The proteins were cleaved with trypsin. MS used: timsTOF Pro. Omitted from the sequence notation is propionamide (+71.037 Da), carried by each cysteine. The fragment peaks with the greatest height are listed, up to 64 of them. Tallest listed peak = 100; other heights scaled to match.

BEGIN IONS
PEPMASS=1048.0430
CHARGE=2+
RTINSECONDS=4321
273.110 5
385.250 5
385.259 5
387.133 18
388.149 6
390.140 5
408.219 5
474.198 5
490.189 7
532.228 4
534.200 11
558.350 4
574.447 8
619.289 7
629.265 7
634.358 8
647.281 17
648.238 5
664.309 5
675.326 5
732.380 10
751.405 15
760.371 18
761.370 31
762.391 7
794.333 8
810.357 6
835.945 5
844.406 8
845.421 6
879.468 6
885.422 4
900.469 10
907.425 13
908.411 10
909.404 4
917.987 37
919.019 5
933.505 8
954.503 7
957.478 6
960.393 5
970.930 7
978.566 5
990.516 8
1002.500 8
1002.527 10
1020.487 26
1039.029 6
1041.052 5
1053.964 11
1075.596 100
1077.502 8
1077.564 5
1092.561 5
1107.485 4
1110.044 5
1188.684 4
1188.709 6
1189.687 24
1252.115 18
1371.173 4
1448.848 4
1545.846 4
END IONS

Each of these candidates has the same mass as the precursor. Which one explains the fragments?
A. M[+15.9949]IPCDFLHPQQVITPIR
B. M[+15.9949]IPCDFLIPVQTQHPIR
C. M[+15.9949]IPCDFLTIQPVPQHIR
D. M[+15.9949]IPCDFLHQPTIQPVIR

Select B (M[+15.9949]IPCDFLIPVQTQHPIR). How many b and y ions match? 6 for A, 10 for B, 5 for C and 5 for D.

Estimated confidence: 99%
Peak assignments: 385.259 (y3), 387.133 (internal PCD), 532.228 (b4), 534.200 (internal PCDF), 760.371 (internal PCDFLI), 794.333 (b6), 879.468 (y7), 917.987 (y15^2), 978.566 (y8), 1020.487 (b8), 1039.029 (prec-H2O^2), 1075.596 (y9), 1188.684 (y10), 1448.848 (y12), 1545.846 (y13-H2O)